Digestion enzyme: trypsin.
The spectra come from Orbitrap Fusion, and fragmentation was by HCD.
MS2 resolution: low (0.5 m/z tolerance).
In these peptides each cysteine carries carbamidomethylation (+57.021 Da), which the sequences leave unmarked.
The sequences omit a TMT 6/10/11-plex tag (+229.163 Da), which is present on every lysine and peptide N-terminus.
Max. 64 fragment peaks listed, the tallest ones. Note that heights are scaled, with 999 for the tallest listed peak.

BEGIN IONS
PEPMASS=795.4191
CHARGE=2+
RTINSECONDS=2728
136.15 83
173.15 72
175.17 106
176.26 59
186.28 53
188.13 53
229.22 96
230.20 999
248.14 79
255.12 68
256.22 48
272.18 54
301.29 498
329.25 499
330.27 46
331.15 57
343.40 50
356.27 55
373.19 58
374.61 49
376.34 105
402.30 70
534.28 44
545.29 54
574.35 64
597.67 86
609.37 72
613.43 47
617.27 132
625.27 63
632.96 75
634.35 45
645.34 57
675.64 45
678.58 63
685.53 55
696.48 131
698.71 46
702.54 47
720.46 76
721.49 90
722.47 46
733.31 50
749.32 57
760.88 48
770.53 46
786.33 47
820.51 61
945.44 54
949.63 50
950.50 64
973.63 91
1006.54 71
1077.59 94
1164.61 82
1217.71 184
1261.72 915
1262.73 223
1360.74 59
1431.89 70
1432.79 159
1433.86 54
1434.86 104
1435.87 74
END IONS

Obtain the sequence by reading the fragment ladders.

For precursor m/z 795.4191 and charge 2+: neutral mass 1588.824 Da.

y-ion ladder, read starting at the C-terminus, from H2O plus a proton (19.018):
y1 175.17: +156.15 = R
y2 272.18: +97.01 = P
y 617.27: +345.09 = unidentified residues
y 1006.54: +389.27 = unidentified residues
y 1077.59: +71.05 = A
y 1164.61: +87.02 = S
y 1261.72: +97.11 = P
Delta (MH+ - last y): 328.11 = V with the terminal +229.16

b series, read from the N-terminus, starting from a proton (1.007):
b1 329.25: +328.24 = V with the terminal +229.16
b 685.53: +356.28 = unidentified residues
b 973.63: +288.10 = perhaps C(+57.02) + Q (order unknown)
b 1217.71: +244.08 = perhaps D + E, or F + P, or L/I + M, or M(+15.99) + P (order unknown)
MH+ - H2O - last b ion: 354.11 = unidentified residues

Joining the ladders at b 685.53 and y 1006.54: 101.23 = T
Joining the ladders at b 1217.71 and y 272.18: 100.95 = T

So far the sequence reads VPSAT[gap 288.10][gap 244.08]TPR, with masses in place of the unread parts.

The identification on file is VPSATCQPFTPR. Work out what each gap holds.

C[+57.0215]Q weighs 288.089, for the gap of 288.10.
PF weighs 244.121, for the gap of 244.08.
The peptide's calculated mass is 1588.823 Da.

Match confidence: very strong
Peaks accounted for: 175.17 [y1]; 255.12 [y2-17]; 272.18 [y2]; 301.29 [a1]; 329.25 [b1]; 356.27 [y3-17]; 617.27 [y5]; 685.53 [b5]; 973.63 [b7]; 1006.54 [y8]; 1077.59 [y9]; 1164.61 [y10]; 1217.71 [b9]; 1261.72 [y11]; 1262.73 [y11 iso1]